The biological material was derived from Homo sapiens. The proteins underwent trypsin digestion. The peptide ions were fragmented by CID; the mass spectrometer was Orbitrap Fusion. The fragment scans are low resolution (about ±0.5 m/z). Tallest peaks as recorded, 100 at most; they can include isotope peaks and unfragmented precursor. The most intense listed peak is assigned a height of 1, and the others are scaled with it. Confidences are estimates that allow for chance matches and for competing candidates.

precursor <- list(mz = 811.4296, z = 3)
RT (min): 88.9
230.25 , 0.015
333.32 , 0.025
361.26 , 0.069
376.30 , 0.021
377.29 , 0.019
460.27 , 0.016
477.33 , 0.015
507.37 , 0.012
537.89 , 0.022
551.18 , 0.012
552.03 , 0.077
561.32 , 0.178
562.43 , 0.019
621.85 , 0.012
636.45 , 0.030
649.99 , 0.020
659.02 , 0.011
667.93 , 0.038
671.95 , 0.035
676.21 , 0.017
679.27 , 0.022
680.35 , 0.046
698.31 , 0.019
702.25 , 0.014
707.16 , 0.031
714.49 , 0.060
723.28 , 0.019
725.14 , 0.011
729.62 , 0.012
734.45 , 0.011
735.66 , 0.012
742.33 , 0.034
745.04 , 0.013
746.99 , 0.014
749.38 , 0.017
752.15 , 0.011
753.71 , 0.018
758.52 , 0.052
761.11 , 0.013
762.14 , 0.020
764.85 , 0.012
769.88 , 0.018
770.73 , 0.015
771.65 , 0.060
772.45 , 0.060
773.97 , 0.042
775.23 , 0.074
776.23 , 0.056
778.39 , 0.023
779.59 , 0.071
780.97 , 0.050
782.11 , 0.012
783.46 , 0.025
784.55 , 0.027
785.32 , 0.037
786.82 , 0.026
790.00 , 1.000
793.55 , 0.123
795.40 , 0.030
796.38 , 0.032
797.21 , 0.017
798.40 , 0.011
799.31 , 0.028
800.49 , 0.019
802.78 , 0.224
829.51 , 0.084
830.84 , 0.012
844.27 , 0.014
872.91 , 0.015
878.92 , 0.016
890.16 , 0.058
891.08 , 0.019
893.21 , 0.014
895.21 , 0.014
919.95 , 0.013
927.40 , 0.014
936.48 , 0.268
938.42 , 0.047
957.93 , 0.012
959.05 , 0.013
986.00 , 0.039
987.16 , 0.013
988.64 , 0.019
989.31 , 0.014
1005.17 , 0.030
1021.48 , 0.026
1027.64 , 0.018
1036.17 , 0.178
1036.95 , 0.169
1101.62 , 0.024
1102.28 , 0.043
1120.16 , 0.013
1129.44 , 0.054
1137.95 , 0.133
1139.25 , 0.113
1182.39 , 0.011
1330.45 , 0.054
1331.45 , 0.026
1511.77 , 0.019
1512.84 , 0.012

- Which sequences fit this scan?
  (+229.16)-MPVSTK(+229.16)PVEDDVDVASER - 0.99

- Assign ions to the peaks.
  561.32 y(5) | 775.23 y(7) | 890.16 y(8) | 1005.17 y(9) | 1330.45 y(12) | 938.42 y(15)++ | 1036.17 y(17)++ | 361.26 b(1) | 649.99 b(8)++ | 714.49 b(9)++ | 829.51 b(11)++ | 936.48 b(13)++ | 986.00 b(14)++ | 1021.48 b(15)++ | 1129.44 b(17)++ | 562.43 y(5) isotope | 891.08 y(8) isotope | 1331.45 y(12) isotope

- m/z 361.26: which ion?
  The peak at m/z 361.26 is b(1): the first residue (M), charge 1+.

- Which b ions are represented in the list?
  b1, b8, b9, b11, b13, b14, b15 and b17.

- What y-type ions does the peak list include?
  y5, y7, y8, y9, y12, y15 and y17.

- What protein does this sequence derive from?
  ATP-binding cassette sub-family A member 2 (ABCA2, Q9BZC7), residues 2020 to 2037.